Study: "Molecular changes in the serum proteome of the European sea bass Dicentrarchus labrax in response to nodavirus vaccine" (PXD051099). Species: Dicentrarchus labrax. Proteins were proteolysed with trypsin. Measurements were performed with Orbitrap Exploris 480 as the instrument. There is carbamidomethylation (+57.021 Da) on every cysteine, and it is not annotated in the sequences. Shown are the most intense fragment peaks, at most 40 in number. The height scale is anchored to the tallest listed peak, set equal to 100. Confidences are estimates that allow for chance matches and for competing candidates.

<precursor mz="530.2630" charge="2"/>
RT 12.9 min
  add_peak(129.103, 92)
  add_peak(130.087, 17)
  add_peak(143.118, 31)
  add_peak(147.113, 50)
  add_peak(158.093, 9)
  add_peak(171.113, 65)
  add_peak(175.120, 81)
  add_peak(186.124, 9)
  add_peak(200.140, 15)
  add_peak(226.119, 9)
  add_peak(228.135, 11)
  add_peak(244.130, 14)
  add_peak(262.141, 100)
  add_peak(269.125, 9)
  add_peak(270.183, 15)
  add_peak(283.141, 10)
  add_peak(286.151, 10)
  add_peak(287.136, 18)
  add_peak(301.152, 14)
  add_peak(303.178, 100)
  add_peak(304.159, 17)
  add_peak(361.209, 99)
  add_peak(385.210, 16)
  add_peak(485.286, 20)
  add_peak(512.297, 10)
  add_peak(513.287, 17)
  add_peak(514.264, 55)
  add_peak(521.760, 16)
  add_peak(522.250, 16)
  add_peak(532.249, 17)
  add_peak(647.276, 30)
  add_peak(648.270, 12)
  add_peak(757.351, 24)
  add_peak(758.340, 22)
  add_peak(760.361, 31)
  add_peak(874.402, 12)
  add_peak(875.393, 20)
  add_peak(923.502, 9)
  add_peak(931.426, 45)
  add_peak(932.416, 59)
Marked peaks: 175.120 -> y1, 303.178 -> y2, 532.249 -> y4, 647.276 -> y5, 760.361 -> y6, 874.402 -> y7, 931.426 -> y8, 186.124 -> b2, 757.351 -> b7, 158.093 -> y1-NH3, 286.151 -> y2-NH3, 283.141 -> b3-NH3
Interpretation: KGNIDNDQR
Reliability: 99%
Mods: none
Calculated monoisotopic mass: 1058.5105 Da
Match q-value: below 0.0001
Neutral mass: 1058.511 Da
Order not fixed by the main ion series: N6-D7